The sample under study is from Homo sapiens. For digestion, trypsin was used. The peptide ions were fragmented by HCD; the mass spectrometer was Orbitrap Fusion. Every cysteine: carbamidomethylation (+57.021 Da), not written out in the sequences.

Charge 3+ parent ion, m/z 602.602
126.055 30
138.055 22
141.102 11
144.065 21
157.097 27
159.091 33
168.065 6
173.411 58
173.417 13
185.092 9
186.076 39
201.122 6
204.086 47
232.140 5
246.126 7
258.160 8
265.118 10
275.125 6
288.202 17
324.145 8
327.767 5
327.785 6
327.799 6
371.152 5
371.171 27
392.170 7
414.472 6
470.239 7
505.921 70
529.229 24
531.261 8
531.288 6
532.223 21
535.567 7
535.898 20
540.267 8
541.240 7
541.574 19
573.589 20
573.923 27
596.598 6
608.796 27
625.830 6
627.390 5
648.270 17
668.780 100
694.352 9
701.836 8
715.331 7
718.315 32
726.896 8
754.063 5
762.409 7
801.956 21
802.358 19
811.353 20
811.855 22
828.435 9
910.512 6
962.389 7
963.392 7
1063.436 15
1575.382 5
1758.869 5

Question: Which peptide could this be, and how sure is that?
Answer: SPWVCLTCSSVHCGR, almost certain, 99%

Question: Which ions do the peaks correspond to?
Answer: a2 at 157.097, Imm-W at 159.091, b2 at 185.092, y2 at 232.140, y4²⁺ at 265.118, b3 at 371.171, y3 at 392.170, b4 at 470.239, y4 at 529.229, y9²⁺ at 532.223, y13³⁺ at 541.240, y14³⁺ at 573.589, y14³⁺ M+1 at 573.923, prec-H2O³⁺ at 596.598, y11²⁺ at 668.780, y6 at 715.331, y12²⁺ at 718.315, y7 at 802.358, y13²⁺ at 811.353, y13²⁺ M+1 at 811.855, y8 at 962.389, y8 M+1 at 963.392, y9 at 1063.436